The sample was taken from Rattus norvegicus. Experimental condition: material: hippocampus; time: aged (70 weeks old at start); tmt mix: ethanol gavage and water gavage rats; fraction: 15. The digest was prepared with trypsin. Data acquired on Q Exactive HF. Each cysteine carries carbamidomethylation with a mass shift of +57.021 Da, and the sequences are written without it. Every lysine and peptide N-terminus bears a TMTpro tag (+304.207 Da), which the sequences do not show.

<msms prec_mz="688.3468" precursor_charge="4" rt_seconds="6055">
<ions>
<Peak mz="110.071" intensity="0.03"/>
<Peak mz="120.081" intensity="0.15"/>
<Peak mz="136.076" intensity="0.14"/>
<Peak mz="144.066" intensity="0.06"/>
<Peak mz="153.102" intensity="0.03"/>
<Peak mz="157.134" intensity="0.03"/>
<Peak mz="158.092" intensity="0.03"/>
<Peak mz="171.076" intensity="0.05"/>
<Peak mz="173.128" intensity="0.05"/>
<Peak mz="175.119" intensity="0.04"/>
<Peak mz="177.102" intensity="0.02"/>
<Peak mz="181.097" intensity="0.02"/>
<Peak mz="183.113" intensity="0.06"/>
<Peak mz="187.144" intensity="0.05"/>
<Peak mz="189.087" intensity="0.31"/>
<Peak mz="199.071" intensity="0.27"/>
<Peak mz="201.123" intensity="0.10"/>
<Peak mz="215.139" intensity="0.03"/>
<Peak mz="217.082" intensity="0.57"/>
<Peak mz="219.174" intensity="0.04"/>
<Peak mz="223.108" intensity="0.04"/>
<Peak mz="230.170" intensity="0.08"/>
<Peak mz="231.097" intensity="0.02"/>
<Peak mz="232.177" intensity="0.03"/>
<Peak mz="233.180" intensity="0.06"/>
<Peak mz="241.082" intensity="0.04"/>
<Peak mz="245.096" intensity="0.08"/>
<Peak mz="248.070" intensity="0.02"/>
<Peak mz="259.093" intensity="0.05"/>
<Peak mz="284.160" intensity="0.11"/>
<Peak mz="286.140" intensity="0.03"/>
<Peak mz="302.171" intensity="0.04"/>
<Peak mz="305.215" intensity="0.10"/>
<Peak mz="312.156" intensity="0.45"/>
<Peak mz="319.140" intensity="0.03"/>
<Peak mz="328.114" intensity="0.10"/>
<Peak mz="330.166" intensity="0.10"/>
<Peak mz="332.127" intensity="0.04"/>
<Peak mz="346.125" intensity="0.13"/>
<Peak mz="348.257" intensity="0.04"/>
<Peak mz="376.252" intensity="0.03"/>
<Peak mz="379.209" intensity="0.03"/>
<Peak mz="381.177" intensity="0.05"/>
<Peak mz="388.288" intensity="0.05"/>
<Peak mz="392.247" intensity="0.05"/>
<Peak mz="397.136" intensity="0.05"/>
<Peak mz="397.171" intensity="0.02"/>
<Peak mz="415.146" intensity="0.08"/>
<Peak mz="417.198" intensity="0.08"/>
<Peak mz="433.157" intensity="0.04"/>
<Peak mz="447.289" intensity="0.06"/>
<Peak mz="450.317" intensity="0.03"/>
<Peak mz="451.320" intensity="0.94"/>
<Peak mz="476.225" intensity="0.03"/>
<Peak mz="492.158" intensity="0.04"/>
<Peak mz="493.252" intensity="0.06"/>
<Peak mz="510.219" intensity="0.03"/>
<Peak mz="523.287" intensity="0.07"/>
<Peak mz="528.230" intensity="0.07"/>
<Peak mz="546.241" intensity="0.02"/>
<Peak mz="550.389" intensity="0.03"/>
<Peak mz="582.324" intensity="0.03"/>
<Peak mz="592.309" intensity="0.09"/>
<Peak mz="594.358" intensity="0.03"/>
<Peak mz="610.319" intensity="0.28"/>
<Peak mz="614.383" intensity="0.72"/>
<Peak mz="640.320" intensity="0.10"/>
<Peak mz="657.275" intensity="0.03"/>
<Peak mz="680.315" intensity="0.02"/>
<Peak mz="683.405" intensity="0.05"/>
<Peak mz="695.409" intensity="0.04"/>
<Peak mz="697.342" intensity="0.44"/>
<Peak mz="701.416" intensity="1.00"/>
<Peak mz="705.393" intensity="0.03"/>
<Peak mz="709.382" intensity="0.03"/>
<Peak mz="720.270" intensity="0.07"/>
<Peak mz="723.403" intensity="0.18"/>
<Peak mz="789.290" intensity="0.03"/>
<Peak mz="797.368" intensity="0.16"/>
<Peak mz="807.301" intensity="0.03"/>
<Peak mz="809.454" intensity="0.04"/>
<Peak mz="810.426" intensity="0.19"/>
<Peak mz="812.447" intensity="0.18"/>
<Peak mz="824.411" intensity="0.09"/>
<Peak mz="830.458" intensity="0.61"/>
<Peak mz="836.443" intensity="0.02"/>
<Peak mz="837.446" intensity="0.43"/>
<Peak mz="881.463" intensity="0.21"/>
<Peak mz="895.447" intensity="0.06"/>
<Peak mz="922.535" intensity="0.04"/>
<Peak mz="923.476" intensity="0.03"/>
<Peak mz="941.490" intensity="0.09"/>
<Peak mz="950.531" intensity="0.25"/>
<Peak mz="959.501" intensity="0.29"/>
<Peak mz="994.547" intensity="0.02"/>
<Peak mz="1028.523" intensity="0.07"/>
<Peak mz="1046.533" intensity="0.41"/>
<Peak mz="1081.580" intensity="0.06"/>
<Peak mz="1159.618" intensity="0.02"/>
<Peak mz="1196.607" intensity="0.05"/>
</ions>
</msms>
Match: SMSINLPM(ox)SCLDSIALGFNFGR
Assignment confidence: high, 99%
Modifications: oxidation on M8 | Chemical formula: C113[13C]7H193N29[15N]2O36S3 | Calculated monoisotopic mass: 2749.3562 Da | Share of listed intensity explained: 27% | Protein match: Microtubule-associated protein 2 (Map2, P15146) | Position in protein: 702-723 | Order not shown by the fragments: P7-L11, F20-G21
What each peak is:
120.081  imm F
158.092  y1-NH3
175.119  y1
305.215  tag ion
319.140  internal-GFN
332.127  internal-PM(ox)S
379.209  y3
392.247  b1
476.225  y4-NH3
492.158  internal-PM(ox)SC
493.252  y4
523.287  b2
582.324  a3
592.309  b3-H2O
610.319  b3
640.320  y5
680.315  y6-NH3
695.409  a4
697.342  y6
705.393  b4-H2O
720.270  internal-PM(ox)SCLD
723.403  b4
809.454  a5
810.426  y7
837.446  b5
881.463  y8
922.535  a6
950.531  b6
994.547  y9
1081.580  y10
1196.607  y11